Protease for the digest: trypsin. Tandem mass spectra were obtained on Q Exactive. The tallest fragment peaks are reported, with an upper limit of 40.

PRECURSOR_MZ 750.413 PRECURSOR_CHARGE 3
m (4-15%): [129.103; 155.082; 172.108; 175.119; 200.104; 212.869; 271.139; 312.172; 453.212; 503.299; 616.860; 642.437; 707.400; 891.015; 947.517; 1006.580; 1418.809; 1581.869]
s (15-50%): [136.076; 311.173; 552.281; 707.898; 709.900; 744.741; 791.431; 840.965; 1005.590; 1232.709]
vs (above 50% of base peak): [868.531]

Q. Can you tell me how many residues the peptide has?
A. A total of 21 residues.

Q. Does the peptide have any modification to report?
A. The answer is no.

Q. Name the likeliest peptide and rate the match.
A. QAGVNVVYWGGLHPEAGLIIR [confident]

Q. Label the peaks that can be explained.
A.
imm. Y 136.076
a_2 172.108
y_1 175.119
b_2 200.104
int(GVN) 271.139
b_5-NH3 453.212
y_9++ 503.299
b_6-NH3 552.281
y_12++ 616.860
y_6 642.437
y_13++ 709.900
p-NH3+++ 744.741
y_14++ 791.431
y_15++ 840.965
y_8 868.531
y_17++ 947.517
y_9 1005.590
y_12 1232.709
y_13 1418.809
y_14 1581.869